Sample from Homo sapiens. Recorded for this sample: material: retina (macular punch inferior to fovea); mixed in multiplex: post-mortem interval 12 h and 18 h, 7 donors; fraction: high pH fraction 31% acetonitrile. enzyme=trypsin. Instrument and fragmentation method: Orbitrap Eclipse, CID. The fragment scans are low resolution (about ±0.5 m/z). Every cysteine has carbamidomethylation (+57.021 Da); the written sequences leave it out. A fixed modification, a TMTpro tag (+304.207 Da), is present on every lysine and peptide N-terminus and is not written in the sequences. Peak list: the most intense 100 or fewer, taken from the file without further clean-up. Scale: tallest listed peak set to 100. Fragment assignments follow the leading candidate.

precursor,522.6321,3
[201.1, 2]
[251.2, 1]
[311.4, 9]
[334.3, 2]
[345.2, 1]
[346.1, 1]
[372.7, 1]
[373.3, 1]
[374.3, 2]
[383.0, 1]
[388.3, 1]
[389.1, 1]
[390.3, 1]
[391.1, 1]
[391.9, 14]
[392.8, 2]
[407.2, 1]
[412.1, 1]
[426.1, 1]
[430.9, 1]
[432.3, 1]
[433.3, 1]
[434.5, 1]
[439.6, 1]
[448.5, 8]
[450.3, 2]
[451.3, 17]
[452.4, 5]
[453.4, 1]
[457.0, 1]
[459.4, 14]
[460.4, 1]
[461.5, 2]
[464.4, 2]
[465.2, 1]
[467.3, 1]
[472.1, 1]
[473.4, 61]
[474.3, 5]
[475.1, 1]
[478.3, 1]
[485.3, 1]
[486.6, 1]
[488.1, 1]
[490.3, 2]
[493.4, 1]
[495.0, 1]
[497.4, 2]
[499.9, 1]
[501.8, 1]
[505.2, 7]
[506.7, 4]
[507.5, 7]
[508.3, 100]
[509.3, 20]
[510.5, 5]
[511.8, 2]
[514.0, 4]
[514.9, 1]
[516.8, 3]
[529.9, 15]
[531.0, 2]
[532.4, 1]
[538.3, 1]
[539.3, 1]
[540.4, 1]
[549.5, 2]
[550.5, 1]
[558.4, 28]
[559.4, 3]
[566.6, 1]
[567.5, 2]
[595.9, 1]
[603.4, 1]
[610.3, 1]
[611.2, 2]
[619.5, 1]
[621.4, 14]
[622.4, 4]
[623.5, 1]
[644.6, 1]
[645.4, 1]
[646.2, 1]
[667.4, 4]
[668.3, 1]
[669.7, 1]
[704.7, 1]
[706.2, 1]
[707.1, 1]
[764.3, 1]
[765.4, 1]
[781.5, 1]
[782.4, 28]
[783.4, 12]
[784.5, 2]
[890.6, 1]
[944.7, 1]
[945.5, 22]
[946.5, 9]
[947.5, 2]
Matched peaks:
451.3: y1 +K
508.3: y2 +G
621.4: y3 +L
311.4: y3++
450.3: y5++ +DY
667.4: b3 +SFQ
782.4: b4 +D
391.9: b4++
945.5: b5 +Y
473.4: b5++
529.9: b6++ +L
558.4: b7++ +G
516.8: p-H2O+++
452.4: y1 iso1
509.3: y2 iso1
622.4: y3 iso1
668.3: b3 iso1
783.4: b4 iso1
946.5: b5 iso1
Match: SFQDYLGK
Match confidence: 0.99
Not ruled out: none
Mods: only the fixed ones; Formula: C60[13C]14H114N12[15N]4O20; Mass error: -0.1 ppm; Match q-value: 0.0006; Source protein: Guanine nucleotide-binding protein-like 1 (GNL1, P36915); Protein positions: 151-158; Order not shown by the fragments: S1-Q3